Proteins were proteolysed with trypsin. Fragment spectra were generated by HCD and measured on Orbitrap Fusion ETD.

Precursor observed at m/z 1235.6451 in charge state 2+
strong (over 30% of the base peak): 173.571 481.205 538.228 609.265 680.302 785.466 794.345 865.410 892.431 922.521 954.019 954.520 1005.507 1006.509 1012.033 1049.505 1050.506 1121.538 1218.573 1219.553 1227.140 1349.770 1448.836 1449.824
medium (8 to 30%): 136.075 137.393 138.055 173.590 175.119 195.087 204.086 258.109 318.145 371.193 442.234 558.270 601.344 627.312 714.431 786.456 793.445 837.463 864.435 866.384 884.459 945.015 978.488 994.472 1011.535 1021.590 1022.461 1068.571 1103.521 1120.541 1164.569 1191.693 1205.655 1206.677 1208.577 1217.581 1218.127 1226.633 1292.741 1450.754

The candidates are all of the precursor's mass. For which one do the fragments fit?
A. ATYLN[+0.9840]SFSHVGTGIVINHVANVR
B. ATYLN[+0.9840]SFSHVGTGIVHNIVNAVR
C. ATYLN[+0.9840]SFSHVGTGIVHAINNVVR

C

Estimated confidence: 95%
Fragment matches:
1349.770 → y_13
954.520 → y_18++ iso1
1227.140 → precursor-NH3++
954.019 → y_18++
1121.538 → b_10
922.521 → y_8
1012.033 → y_19++ iso1
1049.505 → b_20++
785.466 → y_7
1448.836 → y_14
1011.535 → y_19++
1226.633 → precursor-H2O++
1191.693 → y_11
1021.590 → y_9
175.119 → y_1
318.145 → b_3-H2O
136.075 → Y immonium
1022.461 → b_9
1292.741 → y_12
601.344 → y_5
994.472 → a_9
793.445 → y_15++
1103.521 → b_10-H2O
714.431 → y_6
945.015 → y_18-H2O++